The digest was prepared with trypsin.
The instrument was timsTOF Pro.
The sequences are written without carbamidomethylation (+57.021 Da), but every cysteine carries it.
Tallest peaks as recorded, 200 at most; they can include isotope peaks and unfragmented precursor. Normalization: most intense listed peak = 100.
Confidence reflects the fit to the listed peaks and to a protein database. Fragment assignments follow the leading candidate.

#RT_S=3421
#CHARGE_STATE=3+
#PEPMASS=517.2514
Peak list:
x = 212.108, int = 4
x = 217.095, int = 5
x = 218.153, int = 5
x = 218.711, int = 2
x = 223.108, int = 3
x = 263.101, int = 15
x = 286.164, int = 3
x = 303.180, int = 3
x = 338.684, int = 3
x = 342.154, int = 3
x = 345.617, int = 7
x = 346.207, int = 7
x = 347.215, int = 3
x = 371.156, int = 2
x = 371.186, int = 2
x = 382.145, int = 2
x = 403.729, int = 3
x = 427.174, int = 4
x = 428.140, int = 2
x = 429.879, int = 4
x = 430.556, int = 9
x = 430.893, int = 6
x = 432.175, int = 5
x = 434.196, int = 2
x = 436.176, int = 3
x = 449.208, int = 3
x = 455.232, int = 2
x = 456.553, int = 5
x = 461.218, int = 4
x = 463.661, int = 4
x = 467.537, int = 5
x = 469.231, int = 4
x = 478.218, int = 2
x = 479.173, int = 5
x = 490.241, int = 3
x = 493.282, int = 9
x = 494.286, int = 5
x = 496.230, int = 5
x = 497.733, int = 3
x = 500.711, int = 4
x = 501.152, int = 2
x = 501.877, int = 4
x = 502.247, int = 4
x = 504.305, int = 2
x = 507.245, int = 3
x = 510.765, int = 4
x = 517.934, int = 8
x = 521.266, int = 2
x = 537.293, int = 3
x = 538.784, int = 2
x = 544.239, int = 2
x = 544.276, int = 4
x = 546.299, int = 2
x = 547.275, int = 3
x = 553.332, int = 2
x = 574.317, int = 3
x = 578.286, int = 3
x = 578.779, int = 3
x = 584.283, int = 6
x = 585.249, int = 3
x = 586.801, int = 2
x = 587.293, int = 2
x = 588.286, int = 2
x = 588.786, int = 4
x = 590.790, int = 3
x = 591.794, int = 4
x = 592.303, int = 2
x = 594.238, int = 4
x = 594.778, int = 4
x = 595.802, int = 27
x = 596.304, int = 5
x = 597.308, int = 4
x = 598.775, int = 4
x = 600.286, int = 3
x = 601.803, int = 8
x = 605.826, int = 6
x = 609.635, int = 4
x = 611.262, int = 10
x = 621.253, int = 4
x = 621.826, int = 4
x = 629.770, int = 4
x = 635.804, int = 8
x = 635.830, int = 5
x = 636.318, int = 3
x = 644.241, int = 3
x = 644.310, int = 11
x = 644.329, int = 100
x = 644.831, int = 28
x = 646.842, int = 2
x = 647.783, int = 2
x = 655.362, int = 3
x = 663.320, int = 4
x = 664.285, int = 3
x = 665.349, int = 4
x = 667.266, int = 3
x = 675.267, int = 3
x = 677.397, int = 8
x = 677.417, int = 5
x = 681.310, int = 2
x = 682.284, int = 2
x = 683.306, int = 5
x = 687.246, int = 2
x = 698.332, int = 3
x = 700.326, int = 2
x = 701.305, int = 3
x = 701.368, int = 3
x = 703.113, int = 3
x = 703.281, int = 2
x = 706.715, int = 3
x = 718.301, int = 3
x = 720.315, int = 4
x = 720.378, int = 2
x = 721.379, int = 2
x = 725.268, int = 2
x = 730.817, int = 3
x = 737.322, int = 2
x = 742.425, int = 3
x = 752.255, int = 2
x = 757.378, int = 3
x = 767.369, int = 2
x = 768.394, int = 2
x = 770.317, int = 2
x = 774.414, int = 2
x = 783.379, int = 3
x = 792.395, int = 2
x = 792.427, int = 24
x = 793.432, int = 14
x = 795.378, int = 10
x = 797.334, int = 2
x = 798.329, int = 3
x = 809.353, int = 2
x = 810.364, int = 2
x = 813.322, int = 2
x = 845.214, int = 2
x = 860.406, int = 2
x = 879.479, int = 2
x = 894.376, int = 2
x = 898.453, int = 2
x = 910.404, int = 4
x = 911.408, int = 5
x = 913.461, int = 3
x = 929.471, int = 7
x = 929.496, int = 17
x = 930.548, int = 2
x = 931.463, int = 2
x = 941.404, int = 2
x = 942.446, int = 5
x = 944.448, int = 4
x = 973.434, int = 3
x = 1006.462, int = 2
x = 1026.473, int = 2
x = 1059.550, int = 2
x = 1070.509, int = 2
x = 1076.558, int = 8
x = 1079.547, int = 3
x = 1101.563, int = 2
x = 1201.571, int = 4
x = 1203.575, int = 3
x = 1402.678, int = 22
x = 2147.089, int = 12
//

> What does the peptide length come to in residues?
Its length is 13 residues.

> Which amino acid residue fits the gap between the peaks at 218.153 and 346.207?
That is a gap of 128.054, so it matches glutamine (Q) (residue mass 128.059).

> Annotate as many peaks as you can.
y2+ +AK: 218.153
y3+ +Q: 346.207
y4+ +F: 493.282
y6+ +AL: 677.397
y7+ +D: 792.427
y8+ +H: 929.496
y9+ +F: 1076.558
y9++: 538.784
y10++ +N: 595.802
y11++ +P: 644.329
y12+ +D: 1402.678
b2+ +FD: 263.101
y7-H2O+: 774.414
y10-H2O++: 586.801
y10-NH3++: 587.293
y11-NH3++: 635.804
b6-NH3++: 371.156
int PNFH: 496.230
int PNFHD: 611.262
y4+ iso1: 494.286
y10++ iso1: 596.304
y11++ iso1: 644.831
y7+ iso1: 793.432

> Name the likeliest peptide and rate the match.
FDPNFHDALFQAK
Chance of being right: 0.99

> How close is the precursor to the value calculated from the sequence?
Theory gives m/z 517.2527; the error is then -2.4 ppm.

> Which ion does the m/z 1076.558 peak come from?
The m/z 1076.558 peak is y9+, meaning the last 9 residues (FHDALFQAK), charge 1+.

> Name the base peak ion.
The signal at m/z 644.329 is annotated y11++: the last 11 residues (PNFHDALFQAK), charge 2+.